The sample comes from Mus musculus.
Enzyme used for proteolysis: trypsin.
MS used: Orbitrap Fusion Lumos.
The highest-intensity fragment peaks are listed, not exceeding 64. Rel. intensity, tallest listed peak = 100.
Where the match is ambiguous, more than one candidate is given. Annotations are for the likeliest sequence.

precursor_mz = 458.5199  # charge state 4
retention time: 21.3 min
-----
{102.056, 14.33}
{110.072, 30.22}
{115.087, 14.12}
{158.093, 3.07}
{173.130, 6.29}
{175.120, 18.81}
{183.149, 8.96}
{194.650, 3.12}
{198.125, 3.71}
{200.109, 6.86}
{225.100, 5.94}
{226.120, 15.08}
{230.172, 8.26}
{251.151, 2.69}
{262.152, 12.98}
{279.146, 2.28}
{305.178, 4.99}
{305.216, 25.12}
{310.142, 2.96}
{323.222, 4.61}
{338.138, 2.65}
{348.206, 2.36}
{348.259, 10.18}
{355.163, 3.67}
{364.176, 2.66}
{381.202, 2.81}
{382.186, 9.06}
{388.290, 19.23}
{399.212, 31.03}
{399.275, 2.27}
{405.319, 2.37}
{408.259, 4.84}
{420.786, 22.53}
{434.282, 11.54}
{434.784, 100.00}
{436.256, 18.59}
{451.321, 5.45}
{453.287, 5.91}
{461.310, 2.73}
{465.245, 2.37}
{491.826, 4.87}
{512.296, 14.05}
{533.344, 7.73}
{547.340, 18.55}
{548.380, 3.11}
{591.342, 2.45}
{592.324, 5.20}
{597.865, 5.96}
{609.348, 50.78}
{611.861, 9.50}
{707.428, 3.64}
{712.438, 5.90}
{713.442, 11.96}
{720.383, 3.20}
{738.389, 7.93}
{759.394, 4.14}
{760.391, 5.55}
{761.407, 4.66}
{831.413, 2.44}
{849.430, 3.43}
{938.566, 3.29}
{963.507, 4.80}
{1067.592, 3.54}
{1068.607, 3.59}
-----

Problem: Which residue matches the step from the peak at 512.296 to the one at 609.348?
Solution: A gap of 97.052 fits proline (P), residue mass 97.053.

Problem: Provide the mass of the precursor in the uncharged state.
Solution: Take the m/z, subtract 1.00728, multiply what remains by 4, and you get 1830.050 Da.

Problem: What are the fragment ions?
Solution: 175.12 is y1 +R, 262.15 is y2 +S, 399.21 is y3 +H, 200.11 is y3^2+, 512.30 is y4 +I, 609.35 is y5 +P, 305.18 is y5^2+, 738.39 is y6 +E, 963.51 is y8 +PQ, 436.26 is b1 +[+304.2071]-M, 434.78 is b2^2+ +K[+304.2071], 547.34 is b4^2+ +PQ, 611.86 is b5^2+ +E, 158.09 is y1-NH3, 381.20 is y3-H2O, 382.19 is y3-NH3, 591.34 is y5-H2O, 592.32 is y5-NH3, 720.38 is y6-H2O, 849.43 is y7-NH3, 408.26 is a1, 198.13 is PQ-CO internal, 225.10 is HS internal, 226.12 is PQ internal, 251.15 is IH internal, 348.21 is PIH internal, 355.16 is PQE internal, 102.06 is Imm-E, 110.07 is Imm-H, 305.22 is intact tag

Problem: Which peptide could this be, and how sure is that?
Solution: [+304.2071]-MK[+304.2071]PQEPIHSR 99%

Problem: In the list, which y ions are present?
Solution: y1, y2, y3, y4, y5, y6 and y8.

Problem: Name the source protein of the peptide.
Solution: Phosphatidylinositol-3,5-bisphosphate 3-phosphatase MTMR2 (Mtmr2, Q9Z2D1), residues 587 to 596; it is shared, with other genes numbering 1.